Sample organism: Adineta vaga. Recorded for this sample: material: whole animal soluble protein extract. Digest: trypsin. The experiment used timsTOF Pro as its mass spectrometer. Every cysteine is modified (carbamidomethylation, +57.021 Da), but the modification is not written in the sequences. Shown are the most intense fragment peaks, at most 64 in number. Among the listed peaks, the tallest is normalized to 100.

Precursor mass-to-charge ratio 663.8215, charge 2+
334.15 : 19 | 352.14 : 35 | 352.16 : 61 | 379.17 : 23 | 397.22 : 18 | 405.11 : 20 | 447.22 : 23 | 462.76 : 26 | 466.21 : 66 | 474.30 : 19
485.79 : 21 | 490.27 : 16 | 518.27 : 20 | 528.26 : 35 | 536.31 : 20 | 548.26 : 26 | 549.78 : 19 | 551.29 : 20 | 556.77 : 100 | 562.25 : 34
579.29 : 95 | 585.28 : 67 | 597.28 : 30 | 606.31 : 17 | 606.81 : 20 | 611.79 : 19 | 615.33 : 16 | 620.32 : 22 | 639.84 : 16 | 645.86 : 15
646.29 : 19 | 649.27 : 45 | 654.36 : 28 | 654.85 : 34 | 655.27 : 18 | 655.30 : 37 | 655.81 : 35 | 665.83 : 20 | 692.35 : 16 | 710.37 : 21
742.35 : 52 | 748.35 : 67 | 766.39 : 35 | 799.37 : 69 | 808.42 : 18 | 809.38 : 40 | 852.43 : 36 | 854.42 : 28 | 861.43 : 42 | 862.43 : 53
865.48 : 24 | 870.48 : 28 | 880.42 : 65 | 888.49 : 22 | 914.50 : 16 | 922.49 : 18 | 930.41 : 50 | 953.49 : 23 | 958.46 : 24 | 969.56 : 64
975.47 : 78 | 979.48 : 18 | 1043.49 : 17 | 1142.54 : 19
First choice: DVHNLYGMLQH, probability 99%
Modified residues: none
Error: +7.4 ppm
Bonds covered: 9 of 10
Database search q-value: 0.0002
Specificity: one end was not made by the enzyme
Peak assignments: 334.15 (b3-H2O), 352.14 (internal YGM), 352.16 (b3), 397.22 (y3), 466.21 (b4), 528.26 (y4), 548.26 (y9-NH3^2), 551.29 (a5), 556.77 (y9^2), 579.29 (b5), 585.28 (y5), 606.31 (y10^2), 606.81 (y10^2 M+1), 655.30 (p-NH3^2), 742.35 (b6), 748.35 (y6), 799.37 (b7), 861.43 (y7), 930.41 (b8), 958.46 (y8-NH3), 975.47 (y8), 1043.49 (b9)